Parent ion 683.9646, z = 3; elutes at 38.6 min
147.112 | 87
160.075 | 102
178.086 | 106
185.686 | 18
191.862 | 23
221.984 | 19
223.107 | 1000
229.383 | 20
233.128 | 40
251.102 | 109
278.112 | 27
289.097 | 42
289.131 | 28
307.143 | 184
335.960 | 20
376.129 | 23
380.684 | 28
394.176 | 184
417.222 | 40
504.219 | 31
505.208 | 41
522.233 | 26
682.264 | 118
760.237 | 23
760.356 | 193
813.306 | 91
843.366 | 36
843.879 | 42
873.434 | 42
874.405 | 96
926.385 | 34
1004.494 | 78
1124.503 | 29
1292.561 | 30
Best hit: SYNPYRVEDIMC(+57.02)QSC(+57.02)K
Probability correct: 99%
Modifications: carbamidomethylation on C12 and carbamidomethylation on C15; Error: -1.7 ppm; Share of listed intensity explained: 77%; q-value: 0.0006
Ions assigned: y1 (147.112), a2 (223.107), b2 (251.102), int(YN) (278.112), int(C(+57.02)Q) (289.097), y2-H2O (289.131), y2 (307.143), int(C(+57.02)QS) (376.129), y3 (394.176), int(PYR) (417.222), y4-H2O (504.219), y4-NH3 (505.208), y4 (522.233), y5 (682.264), int(PYRVED) (760.356), y6 (813.306), y13++ (843.366), y7 (926.385), b9 (1124.503)

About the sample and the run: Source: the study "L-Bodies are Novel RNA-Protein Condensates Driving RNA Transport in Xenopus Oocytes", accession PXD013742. Material from Xenopus laevis was analysed. Experimental condition: material: oocyte lysate, cross-linked, size-exclusion void-volume fractions; time: stage II oocyte. Protease used: trypsin. Spectrometer: Q Exactive.